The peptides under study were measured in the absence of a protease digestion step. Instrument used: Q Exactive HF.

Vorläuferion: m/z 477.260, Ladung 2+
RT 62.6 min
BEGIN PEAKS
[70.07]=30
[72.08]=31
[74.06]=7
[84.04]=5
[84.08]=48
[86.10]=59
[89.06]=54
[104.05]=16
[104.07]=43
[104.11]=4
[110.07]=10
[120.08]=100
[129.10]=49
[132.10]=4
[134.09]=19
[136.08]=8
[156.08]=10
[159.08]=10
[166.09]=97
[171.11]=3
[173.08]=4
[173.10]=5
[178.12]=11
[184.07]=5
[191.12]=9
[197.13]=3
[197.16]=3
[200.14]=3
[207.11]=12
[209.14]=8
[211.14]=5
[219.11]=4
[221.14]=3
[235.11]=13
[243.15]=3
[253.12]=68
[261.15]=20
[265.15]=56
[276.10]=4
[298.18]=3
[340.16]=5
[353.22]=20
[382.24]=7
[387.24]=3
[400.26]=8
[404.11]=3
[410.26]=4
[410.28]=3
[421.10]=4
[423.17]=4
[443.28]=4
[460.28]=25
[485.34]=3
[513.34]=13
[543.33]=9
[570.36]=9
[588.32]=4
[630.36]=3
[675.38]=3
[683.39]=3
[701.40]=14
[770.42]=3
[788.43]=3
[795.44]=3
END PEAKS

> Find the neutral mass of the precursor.
The calculation (m/z − 1.00728) × 2 returns 952.505 Da.

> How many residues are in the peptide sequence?
9 residues long.

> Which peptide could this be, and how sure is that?
SAKLLGMSF
Assignment confidence: very high

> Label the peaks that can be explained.
mz,ion
120.08,imm F
166.09,y1
253.12,y2
86.10,imm L/I
84.08,imm K-NH3
104.05,imm M
701.40,b7
235.11,y2-H2O
513.34,b5
159.08,b2
570.36,b6
400.26,b4
382.24,b4-H2O
423.17,y4-H2O
276.10,internal GMS
485.34,a5
683.39,b7-H2O
171.11,internal LG
770.42,b8-H2O
200.14,internal AK
788.43,b8
795.44,y7

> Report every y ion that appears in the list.
y1, y2 and y7.

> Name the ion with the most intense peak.
That's imm F at m/z 120.08, in other words the immonium ion of phenylalanine.

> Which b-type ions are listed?
b2, b4, b5, b6, b7 and b8.